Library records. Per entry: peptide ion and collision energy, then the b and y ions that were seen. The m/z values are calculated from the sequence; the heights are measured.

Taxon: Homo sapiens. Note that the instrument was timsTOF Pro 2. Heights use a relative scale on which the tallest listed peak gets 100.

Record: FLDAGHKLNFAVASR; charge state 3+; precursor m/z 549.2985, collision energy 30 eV
261.1598  16 = b2, 262.1510  13 = y2, 321.1557  15 = b6^2+, 333.1881  38 = y3, 376.1867  23 = b3
385.2032  17 = b7^2+, 432.2565  56 = y4, 439.2481  3 = y8^2+, 447.2238  3 = b4, 498.7667  7 = b9^2+
503.2936  100 = y5, 503.2956  72 = y9^2+, 571.8251  36 = y10^2+, 600.3358  42 = y11^2+, 635.8544  41 = y12^2+
641.3042  3 = b6, 650.3621  63 = y6, 657.3537  11 = b12^2+, 693.3679  78 = y13^2+, 736.3882  15 = b14^2+
749.9099  20 = y14^2+, 764.4050  99 = y7, 769.3992  21 = b7, 877.4890  97 = y8, 882.4832  13 = b8
996.5261  19 = b9, 1005.5840  48 = y9, 1142.6429  20 = y10, 1143.5946  7 = b10, 1199.6643  15 = y11
1214.6317  18 = b11

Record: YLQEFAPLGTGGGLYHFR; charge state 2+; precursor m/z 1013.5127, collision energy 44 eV
277.1547  27 = b2, 322.1874  19 = y2, 405.2133  29 = b3, 459.2463  18 = y3, 534.2559  38 = b4
622.3096  36 = y4, 681.3243  8 = b5, 752.3614  83 = b6, 849.4141  16 = b7, 849.4366  19 = y7
906.4581  32 = y8, 962.4982  9 = b8, 1007.5057  39 = y9, 1064.5272  34 = y10, 1177.5887  33 = b11
1177.6113  8 = y11, 1274.6641  100 = y12, 1345.7012  7 = y13, 1492.7695  16 = y14, 1621.8121  9 = y15

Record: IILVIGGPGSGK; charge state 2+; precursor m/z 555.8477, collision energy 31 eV
340.2595  19 = b3, 439.3279  41 = b4, 445.2405  32 = y5, 502.2620  100 = y6, 559.2834  80 = y7
672.3675  41 = y8, 771.4359  16 = y9, 884.5200  32 = y10, 997.6041  16 = y11